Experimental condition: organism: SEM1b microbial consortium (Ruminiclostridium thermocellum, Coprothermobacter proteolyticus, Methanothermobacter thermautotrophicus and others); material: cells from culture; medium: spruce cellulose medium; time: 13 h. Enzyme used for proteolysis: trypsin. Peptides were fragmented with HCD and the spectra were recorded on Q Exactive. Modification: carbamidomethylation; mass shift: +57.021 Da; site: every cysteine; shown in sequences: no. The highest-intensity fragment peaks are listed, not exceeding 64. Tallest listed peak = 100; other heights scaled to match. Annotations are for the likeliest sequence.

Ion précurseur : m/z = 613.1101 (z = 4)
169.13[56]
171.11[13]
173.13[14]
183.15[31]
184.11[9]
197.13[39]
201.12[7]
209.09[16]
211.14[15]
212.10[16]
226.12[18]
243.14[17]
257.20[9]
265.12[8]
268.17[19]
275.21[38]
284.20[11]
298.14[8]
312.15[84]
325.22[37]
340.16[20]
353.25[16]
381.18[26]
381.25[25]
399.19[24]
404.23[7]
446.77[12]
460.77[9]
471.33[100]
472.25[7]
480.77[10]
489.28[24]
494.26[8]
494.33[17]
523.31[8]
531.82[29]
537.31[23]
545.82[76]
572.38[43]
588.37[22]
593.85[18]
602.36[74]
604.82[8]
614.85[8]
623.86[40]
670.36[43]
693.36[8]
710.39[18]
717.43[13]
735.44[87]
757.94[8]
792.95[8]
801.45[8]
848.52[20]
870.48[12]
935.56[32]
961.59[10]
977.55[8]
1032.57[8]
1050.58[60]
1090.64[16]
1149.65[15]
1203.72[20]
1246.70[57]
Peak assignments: 169.13 [internal-PV-CO], 171.11 [internal-IG], 173.13 [internal-SI-CO], 183.15 [internal-PI-CO], 184.11 [internal-PN-CO], 197.13 [internal-PV], 201.12 [internal-SI], 211.14 [internal-PI], 212.10 [internal-PN], 226.12 [b2-NH3], 243.14 [b2], 257.20 [y2-H2O], 265.12 [internal-YT], 268.17 [internal-PIG], 275.21 [y2], 284.20 [internal-IGI], 312.15 [internal-PVD], 325.22 [internal-PVK], 340.16 [internal-PNQ], 381.25 [internal-PIGI], 399.19 [internal-PVDS], 404.23 [b7++], 460.77 [b8++], 471.33 [y4], 480.77 [b9-NH3++], 489.28 [b9++], 494.33 [internal-PIGII], 537.31 [b10-NH3++], 545.82 [b10++], 572.38 [y5], 593.85 [b11-NH3++], 602.36 [b11++], 614.85 [y11-H2O++], 623.86 [y11++], 693.36 [b6-NH3], 710.39 [b6], 717.43 [y6-H2O], 735.44 [y6], 757.94 [b14++], 792.95 [b15-NH3++], 801.45 [b15++], 848.52 [y7], 935.56 [y8], 977.55 [b9], 1032.57 [y9-H2O], 1050.58 [y9], 1090.64 [b10], 1149.65 [y10], 1203.72 [b11], 1246.70 [y11]
Proposed peptide: NKKPNQPIGIIPVDSIYTPVKK (0.99)
PTMs: none | Calculated mass: 2448.4104 Da | Matched intensity: 86% | Bond coverage: 15 of 21 | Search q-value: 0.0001 | Species: Thermoclostridium stercorarium | Observed mass: 2448.411 Da